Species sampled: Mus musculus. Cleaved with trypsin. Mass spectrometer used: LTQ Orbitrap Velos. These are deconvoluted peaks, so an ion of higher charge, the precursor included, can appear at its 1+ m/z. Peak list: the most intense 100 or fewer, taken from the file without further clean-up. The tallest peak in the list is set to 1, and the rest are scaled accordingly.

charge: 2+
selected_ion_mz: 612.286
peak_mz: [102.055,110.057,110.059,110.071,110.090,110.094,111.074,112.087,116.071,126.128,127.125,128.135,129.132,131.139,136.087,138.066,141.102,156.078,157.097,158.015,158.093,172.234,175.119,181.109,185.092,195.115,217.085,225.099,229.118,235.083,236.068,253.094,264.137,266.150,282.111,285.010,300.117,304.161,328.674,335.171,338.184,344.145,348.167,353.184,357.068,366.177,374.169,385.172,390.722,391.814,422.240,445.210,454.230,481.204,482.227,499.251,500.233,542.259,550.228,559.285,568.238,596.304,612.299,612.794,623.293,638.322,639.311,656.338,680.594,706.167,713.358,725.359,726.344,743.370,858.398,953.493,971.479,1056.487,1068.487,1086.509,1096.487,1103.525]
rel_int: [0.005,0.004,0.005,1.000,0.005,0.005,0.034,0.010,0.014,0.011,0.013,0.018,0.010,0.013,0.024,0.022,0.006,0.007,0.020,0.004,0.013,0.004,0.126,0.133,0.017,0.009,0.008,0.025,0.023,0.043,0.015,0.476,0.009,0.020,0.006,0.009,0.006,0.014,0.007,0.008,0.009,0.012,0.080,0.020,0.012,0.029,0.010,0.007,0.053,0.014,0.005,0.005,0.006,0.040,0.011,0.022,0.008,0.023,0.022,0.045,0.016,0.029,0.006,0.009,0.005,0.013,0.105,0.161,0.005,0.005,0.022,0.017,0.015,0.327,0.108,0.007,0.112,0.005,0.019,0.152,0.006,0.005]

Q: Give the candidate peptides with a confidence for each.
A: HDIDSPPASER
Reliability: confident
Not ruled out: nothing close

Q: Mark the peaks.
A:
y1	175.119
y2	304.161
y5	559.285
y6	656.338
y6^2+	328.674
y7	743.370
y8	858.398
y9	971.479
y10	1086.509
b2	253.094
b3	366.177
b4	481.204
b5	568.238
y1-17	158.093
y3-17	374.169
y4-17	445.210
y5-17	542.259
y6-18	638.322
y6-17	639.311
y7-18	725.359
y7-17	726.344
b2-18	235.083
b3-18	348.167
b5-18	550.228
a2	225.099
a3	338.184
int. SP-28	157.097
int. SP	185.092
int. PP	195.115
int. DI	229.118
int. PPA	266.150
int. DSP-18	282.111
int. DSP	300.117
int. DID	344.145
int. SPPA	353.184
int. PASE	385.172
int. PPASE	482.227
imm(E)	102.055
imm(H)	110.071
imm(R-17)	112.087
tag reporter	126.128
tag reporter	127.125
tag reporter	128.135
tag reporter	129.132
tag reporter	131.139
imm(H) isotope	111.074

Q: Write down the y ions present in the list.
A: y1, y2, y5, y6, y7, y8, y9 and y10.

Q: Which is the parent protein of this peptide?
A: DOMON domain-containing protein FRRS1L (Frrs1l, B1AXV0), residues 242 to 252.

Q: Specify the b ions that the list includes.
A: b2, b3, b4 and b5.

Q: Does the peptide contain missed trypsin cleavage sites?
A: No.